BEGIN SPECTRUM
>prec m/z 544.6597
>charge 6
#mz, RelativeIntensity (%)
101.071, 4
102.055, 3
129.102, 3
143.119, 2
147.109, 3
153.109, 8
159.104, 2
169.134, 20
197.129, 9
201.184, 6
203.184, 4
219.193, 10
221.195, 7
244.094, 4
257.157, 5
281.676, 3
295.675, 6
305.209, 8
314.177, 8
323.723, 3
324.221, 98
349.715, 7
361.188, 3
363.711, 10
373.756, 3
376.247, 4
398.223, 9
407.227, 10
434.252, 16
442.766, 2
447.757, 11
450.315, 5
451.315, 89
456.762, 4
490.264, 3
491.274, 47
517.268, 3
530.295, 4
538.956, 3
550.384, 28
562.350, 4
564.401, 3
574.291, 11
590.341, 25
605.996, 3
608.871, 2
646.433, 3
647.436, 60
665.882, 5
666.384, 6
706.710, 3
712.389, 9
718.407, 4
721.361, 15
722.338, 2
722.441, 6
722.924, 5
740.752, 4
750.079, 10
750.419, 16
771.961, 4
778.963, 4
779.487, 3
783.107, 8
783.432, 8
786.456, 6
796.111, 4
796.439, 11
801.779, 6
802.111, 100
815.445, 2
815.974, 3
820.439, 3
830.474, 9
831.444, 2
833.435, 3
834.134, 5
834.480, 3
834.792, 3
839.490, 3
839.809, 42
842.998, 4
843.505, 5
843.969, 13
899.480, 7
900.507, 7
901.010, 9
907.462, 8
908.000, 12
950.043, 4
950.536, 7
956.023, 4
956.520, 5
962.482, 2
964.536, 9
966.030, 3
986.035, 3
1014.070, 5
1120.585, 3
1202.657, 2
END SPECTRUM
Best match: [+304.2054]-EGVQDQLDK[+304.2054]LDRELVGLVPVK[+304.2054] [0.99]
PTMs: an iTRAQ 8-plex tag on the N-terminus, an iTRAQ 8-plex tag on K9 and an iTRAQ 8-plex tag on K21
Elemental formula: C124[13C]21H248N37[15N]3O43
Calculated mass: 3261.9065 Da
Explained intensity: 60%
Cleavages seen: 13 of 20
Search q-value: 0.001
From protein: AAA+ ATPase domain-containing protein (PHATRDRAFT_42728, B7FPB9)
Taxon: Phaeodactylum tricornutum
Measured neutral mass: 3261.915 Da
Fragment matches:
101.071,imm. Q
102.055,imm. E
169.134,VP-CO internal
197.129,VP internal
244.094,QD internal
305.209,whole tag
324.221,y3(2+)
373.756,y4(2+)
434.252,b1
451.315,y1
491.274,b2
550.384,y2
562.350,a3
590.341,b3
647.436,y3
712.389,b13(3+)
718.407,b4
750.079,b14(3+)
750.419,b14(3+)+i
783.107,b15(3+)
802.111,b16(3+)
833.435,b5
839.809,b17(3+)
1202.657,b16(2+)

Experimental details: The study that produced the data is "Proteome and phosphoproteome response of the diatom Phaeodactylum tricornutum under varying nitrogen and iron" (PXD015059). The sample was prepared from Phaeodactylum tricornutum. The sample: material: cells. The peptides come from proteins digested with trypsin. The peptides were measured on LTQ Orbitrap Velos.